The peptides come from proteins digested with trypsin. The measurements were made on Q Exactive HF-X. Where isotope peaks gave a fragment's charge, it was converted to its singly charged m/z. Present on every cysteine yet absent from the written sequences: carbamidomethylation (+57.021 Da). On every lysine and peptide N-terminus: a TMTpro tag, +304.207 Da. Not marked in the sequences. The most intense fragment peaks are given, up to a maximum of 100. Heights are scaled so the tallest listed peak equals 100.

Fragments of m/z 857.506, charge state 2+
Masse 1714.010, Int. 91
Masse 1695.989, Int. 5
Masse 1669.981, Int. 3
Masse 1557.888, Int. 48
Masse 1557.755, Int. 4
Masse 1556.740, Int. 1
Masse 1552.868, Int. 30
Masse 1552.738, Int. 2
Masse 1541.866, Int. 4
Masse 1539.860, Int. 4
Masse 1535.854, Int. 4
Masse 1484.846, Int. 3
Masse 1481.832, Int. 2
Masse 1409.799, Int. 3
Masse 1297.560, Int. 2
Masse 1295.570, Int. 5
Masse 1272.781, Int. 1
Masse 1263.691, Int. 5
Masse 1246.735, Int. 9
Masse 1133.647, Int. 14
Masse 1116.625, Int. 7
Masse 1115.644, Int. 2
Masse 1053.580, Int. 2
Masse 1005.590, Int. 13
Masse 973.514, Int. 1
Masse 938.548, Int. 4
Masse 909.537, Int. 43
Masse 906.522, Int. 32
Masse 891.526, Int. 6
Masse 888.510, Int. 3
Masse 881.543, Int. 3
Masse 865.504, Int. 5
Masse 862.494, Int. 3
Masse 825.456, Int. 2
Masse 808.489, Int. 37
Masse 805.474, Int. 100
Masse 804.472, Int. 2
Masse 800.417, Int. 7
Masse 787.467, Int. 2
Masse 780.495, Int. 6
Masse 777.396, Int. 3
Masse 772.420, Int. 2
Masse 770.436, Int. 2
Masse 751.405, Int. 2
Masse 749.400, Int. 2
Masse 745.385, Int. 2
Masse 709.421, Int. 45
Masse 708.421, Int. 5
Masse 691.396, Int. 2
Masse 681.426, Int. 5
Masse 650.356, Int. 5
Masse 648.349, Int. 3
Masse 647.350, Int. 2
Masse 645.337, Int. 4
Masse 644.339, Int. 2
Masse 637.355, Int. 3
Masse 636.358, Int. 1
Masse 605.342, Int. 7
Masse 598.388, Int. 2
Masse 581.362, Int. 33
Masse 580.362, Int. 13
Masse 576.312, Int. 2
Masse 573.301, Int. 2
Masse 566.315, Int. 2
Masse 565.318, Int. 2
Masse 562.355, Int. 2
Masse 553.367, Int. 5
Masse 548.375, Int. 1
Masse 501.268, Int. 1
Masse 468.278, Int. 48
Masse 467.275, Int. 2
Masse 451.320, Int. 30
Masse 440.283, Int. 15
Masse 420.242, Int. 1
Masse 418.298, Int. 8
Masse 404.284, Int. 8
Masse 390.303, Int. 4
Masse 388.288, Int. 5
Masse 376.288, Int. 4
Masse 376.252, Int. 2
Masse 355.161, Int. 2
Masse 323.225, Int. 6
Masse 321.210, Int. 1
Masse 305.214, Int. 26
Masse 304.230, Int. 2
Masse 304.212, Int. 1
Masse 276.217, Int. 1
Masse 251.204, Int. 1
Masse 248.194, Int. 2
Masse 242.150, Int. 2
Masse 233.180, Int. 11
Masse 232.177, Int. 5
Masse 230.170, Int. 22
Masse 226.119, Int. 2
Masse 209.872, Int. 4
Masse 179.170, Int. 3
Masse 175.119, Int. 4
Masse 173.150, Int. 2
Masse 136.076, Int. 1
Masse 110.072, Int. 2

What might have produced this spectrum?
YIQVTPQEK, probability 0.99

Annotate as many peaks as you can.
136.076 imm Y | 226.119 internal-PQ | 242.150 internal-IQ | 305.214 whole tag | 355.161 internal-PQE | 440.283 a1 | 451.320 y1 | 468.278 b1 | 553.367 a2 | 562.355 y2-H2O | 580.362 y2 | 581.362 b2 | 681.426 a3 | 708.421 y3 | 709.421 b3 | 780.495 a4 | 787.467 y4-H2O | 805.474 y4 | 808.489 b4 | 881.543 a5 | 888.510 y5-H2O | 891.526 b5-H2O | 906.522 y5 | 909.537 b5 | 1005.590 y6 | 1115.644 y7-H2O | 1133.647 y7 | 1246.735 y8 | 1263.691 b8 | 1714.010 precursor

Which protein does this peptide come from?
UV excision repair protein RAD23 (RAD23B, A0A9F2NAT5), residues 360 to 368; number of other genes with the same peptide: 1.

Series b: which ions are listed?
b1, b2, b3, b4, b5 and b8.

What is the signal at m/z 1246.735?
What appears at m/z 1246.735 is y8, namely the last 8 residues (IQVTPQEK), charge 1+.